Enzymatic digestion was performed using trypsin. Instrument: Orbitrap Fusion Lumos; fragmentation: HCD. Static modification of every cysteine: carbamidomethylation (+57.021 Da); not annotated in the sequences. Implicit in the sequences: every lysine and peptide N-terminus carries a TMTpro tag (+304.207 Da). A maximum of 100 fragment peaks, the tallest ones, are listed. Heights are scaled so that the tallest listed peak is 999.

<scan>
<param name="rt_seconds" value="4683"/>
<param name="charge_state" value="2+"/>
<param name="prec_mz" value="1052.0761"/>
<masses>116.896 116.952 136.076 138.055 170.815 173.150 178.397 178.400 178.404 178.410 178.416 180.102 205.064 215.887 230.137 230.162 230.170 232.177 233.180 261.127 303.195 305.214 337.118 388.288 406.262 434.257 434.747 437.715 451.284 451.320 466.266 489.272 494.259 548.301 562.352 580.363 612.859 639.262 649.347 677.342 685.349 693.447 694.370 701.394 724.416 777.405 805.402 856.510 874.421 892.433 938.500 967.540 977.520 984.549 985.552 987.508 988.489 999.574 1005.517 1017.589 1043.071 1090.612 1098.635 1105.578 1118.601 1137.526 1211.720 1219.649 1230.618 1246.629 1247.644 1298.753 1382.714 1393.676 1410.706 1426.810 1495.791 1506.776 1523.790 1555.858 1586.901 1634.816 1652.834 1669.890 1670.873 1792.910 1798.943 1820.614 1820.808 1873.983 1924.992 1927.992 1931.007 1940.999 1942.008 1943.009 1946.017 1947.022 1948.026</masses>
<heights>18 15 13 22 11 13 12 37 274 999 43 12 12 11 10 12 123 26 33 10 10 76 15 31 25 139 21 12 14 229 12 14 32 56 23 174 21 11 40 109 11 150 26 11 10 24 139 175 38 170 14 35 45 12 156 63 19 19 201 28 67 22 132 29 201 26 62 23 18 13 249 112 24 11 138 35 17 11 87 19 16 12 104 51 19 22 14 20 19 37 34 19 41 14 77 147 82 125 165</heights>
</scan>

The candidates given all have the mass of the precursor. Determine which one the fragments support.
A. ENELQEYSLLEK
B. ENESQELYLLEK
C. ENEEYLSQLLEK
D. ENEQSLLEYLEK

Answer: D

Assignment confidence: very strong, 99%
Interpreted peaks: Imm-Y (136.076) | tag ion (305.214) | a1 (406.262) | b1 (434.257) | y1 (451.320) | b2 (548.301) | y2-H2O (562.352) | y2 (580.363) | a3 (649.347) | b3 (677.342) | y3 (693.447) | a4 (777.405) | b4 (805.402) | y4 (856.510) | b5-H2O (874.421) | b5 (892.433) | y5-H2O (967.540) | a6 (977.520) | y5 (985.552) | b6-H2O (987.508) | b6-NH3 (988.489) | b6 (1005.517) | parent-H2O^2+ (1043.071) | a7 (1090.612) | y6 (1098.635) | b7 (1118.601) | y7 (1211.720) | a8 (1219.649) | b8-NH3 (1230.618) | b8 (1247.644) | y8 (1298.753) | a9 (1382.714) | b9-NH3 (1393.676) | b9 (1410.706) | y9 (1426.810) | a10 (1495.791) | b10-NH3 (1506.776) | b10 (1523.790) | y10 (1555.858) | b11-H2O (1634.816) | b11 (1652.834) | y11 (1669.890)